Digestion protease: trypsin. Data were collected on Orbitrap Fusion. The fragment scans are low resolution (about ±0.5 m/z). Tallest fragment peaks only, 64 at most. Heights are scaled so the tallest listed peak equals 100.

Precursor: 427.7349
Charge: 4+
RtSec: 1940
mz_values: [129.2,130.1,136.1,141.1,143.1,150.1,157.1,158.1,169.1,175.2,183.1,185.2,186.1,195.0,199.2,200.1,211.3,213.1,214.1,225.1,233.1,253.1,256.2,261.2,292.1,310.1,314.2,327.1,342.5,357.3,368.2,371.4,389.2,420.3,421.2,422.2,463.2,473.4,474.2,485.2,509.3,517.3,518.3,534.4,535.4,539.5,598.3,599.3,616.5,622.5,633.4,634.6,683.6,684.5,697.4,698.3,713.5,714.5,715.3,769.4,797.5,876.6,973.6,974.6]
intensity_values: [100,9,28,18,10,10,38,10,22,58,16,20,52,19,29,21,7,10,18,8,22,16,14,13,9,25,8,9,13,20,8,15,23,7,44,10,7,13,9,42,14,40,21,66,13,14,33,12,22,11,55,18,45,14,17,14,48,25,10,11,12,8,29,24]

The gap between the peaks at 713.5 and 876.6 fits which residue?
Observed 163.1, residue mass 163.1, matched to tyrosine (Y).

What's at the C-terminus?
The residue is arginine (R).

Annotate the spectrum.
136.1 -> immonium Y; 157.1 -> y1-H2O; 175.2 -> y1; 199.2 -> a2; 357.3 -> y6²⁺; 368.2 -> b7²⁺; 389.2 -> y3; 517.3 -> y4; 616.5 -> y5; 713.5 -> y6; 714.5 -> y6 isotope; 876.6 -> y7; 973.6 -> y8

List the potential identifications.
LLAQGHDPYPVKVDR
Estimated confidence: very strong

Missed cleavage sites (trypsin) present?
1, namely after K12.

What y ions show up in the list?
y1, y3, y4, y5, y6, y7 and y8.

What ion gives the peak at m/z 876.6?
Ion: y7. m/z: 876.6. Corresponds to the last 7 residues (YPVKVDR), charge 1+.